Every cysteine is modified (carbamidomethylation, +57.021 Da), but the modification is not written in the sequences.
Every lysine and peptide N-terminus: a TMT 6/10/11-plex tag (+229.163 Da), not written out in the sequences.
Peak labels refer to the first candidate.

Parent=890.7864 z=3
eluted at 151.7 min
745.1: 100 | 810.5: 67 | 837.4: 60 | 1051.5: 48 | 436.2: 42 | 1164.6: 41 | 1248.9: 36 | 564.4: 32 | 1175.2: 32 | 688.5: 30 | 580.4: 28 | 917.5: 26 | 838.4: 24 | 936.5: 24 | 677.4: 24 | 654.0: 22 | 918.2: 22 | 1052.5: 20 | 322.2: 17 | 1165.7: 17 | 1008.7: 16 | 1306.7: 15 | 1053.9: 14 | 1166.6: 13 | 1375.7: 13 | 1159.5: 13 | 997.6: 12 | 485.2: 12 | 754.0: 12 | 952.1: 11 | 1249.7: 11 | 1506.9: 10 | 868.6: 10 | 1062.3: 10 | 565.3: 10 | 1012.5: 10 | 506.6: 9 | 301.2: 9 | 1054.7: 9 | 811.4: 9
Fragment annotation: y2 at 322.2, y3 at 436.2, y4 at 564.4, y5 at 677.4, y6 at 837.4, y7 at 936.5, y8 at 1051.5, y9 at 1164.6, b1 at 301.2, b3 at 485.2, b8 at 1012.5, b9 at 1159.5, b9++ at 580.4, b10 at 1306.7, b10++ at 654.0, b12 at 1506.9, b12++ at 754.0, b15++ at 917.5, b16++ at 997.6, b17++ at 1053.9, b19++ at 1175.2, b20++ at 1248.9, b11-H2O at 1375.7, b11-H2O++ at 688.5, b12-H2O++ at 745.1, b13++ or b6 at 810.5, y4 M+1 at 565.3, y6 M+1 at 838.4, y8 M+1 at 1052.5, y9 M+1 at 1165.7
Putative IDs:
1. APSPEVSDFFSILDVCLQNFR [0.99]
Modifications: only the fixed ones | Share of listed intensity explained: 87% | Bonds covered: 14 of 20 | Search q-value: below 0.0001 | Source protein: Dedicator of cytokinesis protein 10 (DOCK10, Q96BY6) | Location: 1360-1380 | Measured neutral mass: 2669.337 Da | Residues the ladder does not order: P2-S3, P4-D8, S11-I12

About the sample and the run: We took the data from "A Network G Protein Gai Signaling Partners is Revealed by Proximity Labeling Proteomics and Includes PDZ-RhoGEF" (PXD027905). Species: Homo sapiens. The proteins underwent trypsin digestion. Fragmentation was carried out by CID, with Orbitrap Fusion as the instrument. Fragment masses are of low resolution, good to about 0.5 m/z.